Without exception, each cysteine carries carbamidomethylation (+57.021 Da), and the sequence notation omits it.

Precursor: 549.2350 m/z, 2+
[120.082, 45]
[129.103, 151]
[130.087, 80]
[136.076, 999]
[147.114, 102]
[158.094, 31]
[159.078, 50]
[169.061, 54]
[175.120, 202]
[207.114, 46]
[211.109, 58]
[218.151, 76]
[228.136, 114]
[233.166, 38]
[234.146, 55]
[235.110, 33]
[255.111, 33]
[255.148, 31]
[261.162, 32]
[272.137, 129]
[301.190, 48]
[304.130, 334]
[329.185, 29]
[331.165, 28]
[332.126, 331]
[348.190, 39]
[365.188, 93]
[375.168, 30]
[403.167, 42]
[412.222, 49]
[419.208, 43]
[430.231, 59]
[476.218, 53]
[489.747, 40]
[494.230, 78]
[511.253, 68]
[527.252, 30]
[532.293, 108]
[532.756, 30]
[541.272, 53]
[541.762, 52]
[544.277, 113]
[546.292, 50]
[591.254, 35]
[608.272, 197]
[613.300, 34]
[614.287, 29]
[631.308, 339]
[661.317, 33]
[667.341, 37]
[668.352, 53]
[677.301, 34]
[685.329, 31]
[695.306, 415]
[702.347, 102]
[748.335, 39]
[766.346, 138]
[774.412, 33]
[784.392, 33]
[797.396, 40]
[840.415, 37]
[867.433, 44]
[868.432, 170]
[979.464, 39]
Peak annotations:
- y1-H2O, 129.103
- y1-NH3, 130.087
- Y immonium, 136.076
- y1, 147.114
- int AS, 159.078
- b2, 169.061
- int YA-CO, 207.114
- y2, 218.151
- int YA, 235.110
- y3-CH4SO, 301.190
- a3, 304.130
- b3, 332.126
- y3, 365.188
- y7-NH3++, 375.168
- b4, 403.167
- y4-CH4SO, 430.231
- y4-H2O, 476.218
- y4, 494.230
- y5-CH4SO, 544.277
- y5-NH3, 591.254
- y5, 608.272
- y6-CH4SO, 631.308
- y6-H2O, 677.301
- y6, 695.306
- y7-CH4SO, 702.347
- y7-H2O, 748.335
- y7, 766.346
Ranked matches:
1. [Gln->pyro-Glu]-QGYASNEM[Oxidation]AK, probability 0.99
Formula: C45H68N12O18S
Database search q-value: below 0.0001
Measured neutral mass: 1096.455 Da
Residues whose order the peaks leave open: Q1-G2

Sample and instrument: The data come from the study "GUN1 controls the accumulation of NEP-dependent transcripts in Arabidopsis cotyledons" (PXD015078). Sample from Arabidopsis thaliana. The sample: strain: Col-0; genotype: wild type; material: seedlings (cotyledons); treatment: lincomycin; time: 6 days after sowing; extract: soluble protein fraction. The digest was prepared with trypsin. Measured on Q Exactive.